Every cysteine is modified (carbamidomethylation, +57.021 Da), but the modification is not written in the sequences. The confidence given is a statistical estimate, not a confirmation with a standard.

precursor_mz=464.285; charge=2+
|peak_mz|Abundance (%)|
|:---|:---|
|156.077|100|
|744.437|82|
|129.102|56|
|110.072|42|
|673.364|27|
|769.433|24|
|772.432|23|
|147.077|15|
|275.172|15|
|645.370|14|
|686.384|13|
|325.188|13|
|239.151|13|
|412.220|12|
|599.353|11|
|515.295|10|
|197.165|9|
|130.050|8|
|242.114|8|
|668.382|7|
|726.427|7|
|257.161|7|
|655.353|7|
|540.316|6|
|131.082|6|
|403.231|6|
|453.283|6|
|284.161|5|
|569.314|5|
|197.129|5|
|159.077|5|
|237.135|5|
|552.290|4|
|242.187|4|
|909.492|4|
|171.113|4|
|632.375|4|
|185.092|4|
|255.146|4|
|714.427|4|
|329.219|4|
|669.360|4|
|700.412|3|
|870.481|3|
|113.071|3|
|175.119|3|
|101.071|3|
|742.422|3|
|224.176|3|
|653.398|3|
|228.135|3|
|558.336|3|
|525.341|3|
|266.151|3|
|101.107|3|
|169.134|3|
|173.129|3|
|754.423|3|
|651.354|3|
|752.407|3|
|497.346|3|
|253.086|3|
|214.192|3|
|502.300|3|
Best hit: KISPVQKQ [confident, 99%]
Molecular formula: C41H74N12O12 | Calculated mass: 926.5549 Da | Bond coverage: 6 of 7 | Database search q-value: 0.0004 | Protein's organism: Caenorhabditis elegans | Neutral mass: 926.555 Da | Termini: one end was not made by the enzyme | Residues the ladder does not order: K1-I2
Fragment assignments:
| m/z | ion |
|---|---|
| 147.077 | y1 |
| 275.172 | y2 |
| 686.384 | y6 |
| 599.353 | y5 |
| 130.050 | y1-17 |
| 257.161 | y2-18 |
| 403.231 | y3 |
| 242.187 | b2 |
| 329.219 | b3 |
| 669.360 | y6-17 |
| 101.071 | imm. Q |
| 224.176 | b2-18 |
| 653.398 | b6 |
| 525.341 | b5 |
| 101.107 | a1 |
| 497.346 | a5 |
| 214.192 | a2 |
| 502.300 | y4 |

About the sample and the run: Species sampled: Caenorhabditis elegans. Conditions of this sample: strain: syp-4::ha(ie29); gfp::cosa-1(meIs8); genotype: HA-tagged SYP-4, GFP-tagged COSA-1; material: meiotic nuclei from germline; time: young adult (48 hours after L1); medium: peptone-enriched nematode growth medium with E. coli OP50; treatment: bait: anti-HA antibody (SYP-4::HA); extract: anti-HA immunoprecipitation, in-gel digestion. The digest was prepared with chymotrypsin.